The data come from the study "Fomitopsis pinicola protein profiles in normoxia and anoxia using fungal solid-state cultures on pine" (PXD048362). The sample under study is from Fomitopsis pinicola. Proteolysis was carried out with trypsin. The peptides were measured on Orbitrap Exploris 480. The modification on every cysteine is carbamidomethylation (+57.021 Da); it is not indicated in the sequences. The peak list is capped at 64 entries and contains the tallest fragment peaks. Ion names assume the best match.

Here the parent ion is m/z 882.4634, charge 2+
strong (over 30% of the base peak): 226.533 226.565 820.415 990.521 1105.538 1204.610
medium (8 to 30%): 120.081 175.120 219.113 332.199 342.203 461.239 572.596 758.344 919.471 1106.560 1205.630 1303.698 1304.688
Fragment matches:
| m/z | ion |
|---|---|
| 120.081 | F immonium |
| 175.120 | y1 |
| 219.113 | b2 |
| 332.199 | b3 |
| 342.203 | int. LEV |
| 461.239 | b4 |
| 820.415 | y8 |
| 919.471 | y9 |
| 990.521 | y10 |
| 1105.538 | y11 |
| 1204.610 | y12 |
| 1303.698 | y13 |
Top candidate: FALEVVDAVTSTIGADR (99%)
Modified residues: none; Elemental formula: C77H126N20O27; Monoisotopic mass: 1762.9101 Da; Precursor error: +1.2 ppm; Share of listed intensity explained: 54%; Bonds covered: 9 of 16; Precursor neutral mass: 1762.912 Da